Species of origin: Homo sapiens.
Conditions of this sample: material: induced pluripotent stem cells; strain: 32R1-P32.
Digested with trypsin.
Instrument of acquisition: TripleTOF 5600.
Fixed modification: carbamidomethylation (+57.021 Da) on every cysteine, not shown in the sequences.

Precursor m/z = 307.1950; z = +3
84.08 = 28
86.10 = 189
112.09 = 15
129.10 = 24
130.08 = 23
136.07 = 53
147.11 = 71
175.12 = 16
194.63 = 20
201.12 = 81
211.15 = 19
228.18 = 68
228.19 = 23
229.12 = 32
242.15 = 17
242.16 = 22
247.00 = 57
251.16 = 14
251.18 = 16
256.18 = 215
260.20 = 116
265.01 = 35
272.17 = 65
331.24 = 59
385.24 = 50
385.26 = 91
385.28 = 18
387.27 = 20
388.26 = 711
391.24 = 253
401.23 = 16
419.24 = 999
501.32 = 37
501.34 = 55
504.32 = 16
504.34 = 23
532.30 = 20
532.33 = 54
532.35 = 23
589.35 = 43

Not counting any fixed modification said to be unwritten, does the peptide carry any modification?
No modifications to list.

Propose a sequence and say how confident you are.
RVYLGALK - confident

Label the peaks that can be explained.
b3 419.24, y4 388.26, a3 391.24, b2 256.18, imm L/I 86.10, y2 260.20, y1 147.11, a2 228.18, y3 331.24, y5 501.34, b4 532.33, b5 589.35, imm K-NH3 84.08, y1-H2O 129.10, y1-NH3 130.08, y4++ 194.63, b3-H2O 401.23, y5++ 251.18, imm R-NH3 112.09

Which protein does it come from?
Pre-mRNA-processing-splicing factor 8 (PRPF8, Q6P2Q9), residues 86 to 93.